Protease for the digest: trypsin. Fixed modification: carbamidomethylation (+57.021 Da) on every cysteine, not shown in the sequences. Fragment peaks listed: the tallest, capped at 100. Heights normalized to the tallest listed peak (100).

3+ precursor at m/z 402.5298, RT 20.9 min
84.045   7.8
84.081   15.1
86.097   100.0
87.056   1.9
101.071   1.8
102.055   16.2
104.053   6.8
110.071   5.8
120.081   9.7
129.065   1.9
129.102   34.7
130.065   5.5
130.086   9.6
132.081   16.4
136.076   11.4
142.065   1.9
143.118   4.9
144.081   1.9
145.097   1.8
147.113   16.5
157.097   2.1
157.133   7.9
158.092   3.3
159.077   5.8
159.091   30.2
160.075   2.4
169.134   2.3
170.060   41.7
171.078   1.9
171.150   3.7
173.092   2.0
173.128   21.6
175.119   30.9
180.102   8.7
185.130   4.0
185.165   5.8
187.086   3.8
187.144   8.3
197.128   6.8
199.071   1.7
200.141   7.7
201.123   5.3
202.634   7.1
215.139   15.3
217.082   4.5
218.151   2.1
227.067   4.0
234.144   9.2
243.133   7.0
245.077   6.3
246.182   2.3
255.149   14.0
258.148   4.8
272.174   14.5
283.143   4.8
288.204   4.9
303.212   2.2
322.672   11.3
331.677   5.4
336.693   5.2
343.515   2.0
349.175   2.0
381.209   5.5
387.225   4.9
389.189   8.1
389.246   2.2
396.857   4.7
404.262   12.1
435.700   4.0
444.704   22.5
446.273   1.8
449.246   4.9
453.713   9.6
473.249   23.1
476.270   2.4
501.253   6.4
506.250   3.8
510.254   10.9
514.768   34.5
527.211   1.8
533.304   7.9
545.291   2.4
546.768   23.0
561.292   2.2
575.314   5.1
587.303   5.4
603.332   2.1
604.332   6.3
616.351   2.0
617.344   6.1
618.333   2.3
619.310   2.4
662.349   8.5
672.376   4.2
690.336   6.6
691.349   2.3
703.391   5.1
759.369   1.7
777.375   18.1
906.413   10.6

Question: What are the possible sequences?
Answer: WIEDEETKR
Estimated confidence: confident, 99%
Next best: none

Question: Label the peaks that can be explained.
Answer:
175.119 → y1
303.212 → y2
404.262 → y3
202.634 → y3²⁺
533.304 → y4
662.349 → y5
331.677 → y5²⁺
777.375 → y6
389.189 → y6²⁺
906.413 → y7
453.713 → y7²⁺
510.254 → y8²⁺
158.092 → y1-NH3
258.148 → y4-H2O²⁺
322.672 → y5-H2O²⁺
759.369 → y6-H2O
444.704 → y7-H2O²⁺
501.253 → y8-H2O²⁺
272.174 → a2
396.857 → precursor-NH3³⁺
84.045 → imm E-H2O
84.081 → imm K-NH3
86.097 → imm L/I
102.055 → imm E
159.091 → imm W

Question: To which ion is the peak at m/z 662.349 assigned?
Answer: For m/z 662.349, the assignment is y5: the last 5 residues (EETKR), charge 1+.

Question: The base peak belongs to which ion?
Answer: At m/z 86.097: imm L/I, corresponding to the immonium ion of leucine or isoleucine.

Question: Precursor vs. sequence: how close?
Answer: The error is -4.0 ppm relative to the theoretical m/z of 402.5314.